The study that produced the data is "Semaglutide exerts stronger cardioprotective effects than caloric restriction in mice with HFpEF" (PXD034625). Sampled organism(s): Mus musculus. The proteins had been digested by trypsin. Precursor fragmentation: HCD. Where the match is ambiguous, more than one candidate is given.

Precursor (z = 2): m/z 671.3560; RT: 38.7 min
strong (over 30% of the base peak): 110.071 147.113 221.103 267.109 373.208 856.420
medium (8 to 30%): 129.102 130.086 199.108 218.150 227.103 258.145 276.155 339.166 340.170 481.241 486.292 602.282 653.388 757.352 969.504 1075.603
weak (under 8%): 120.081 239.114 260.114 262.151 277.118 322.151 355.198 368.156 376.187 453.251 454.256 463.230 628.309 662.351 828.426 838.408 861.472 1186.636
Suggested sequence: HT(+27.99)TIFEVLPEK, 55%; else (+27.99)-HTTIFEVLPEK, 25%; else HTT(+27.99)IFEVLPEK, 10%
Localization is not certain.
Annotated peaks (first sequence):
- imm. H, 110.071
- imm. F, 120.081
- y1-18, 129.102
- y1-17, 130.086
- y1, 147.113
- internal-PE-28, 199.108
- internal-PE, 227.103
- a2, 239.114
- y2-18, 258.145
- b2, 267.109
- y2, 276.155
- internal-FE, 277.118
- y3-18, 355.198
- b3, 368.156
- y3, 373.208
- internal-FEV, 376.187
- b4-18, 463.230
- b4, 481.241
- y4, 486.292
- b5, 628.309
- p-18(2+), 662.351
- b6, 757.352
- a7, 828.426
- b7-18, 838.408
- b7, 856.420
- y7, 861.472
- b8, 969.504
- y9, 1075.603
- y10-18, 1186.636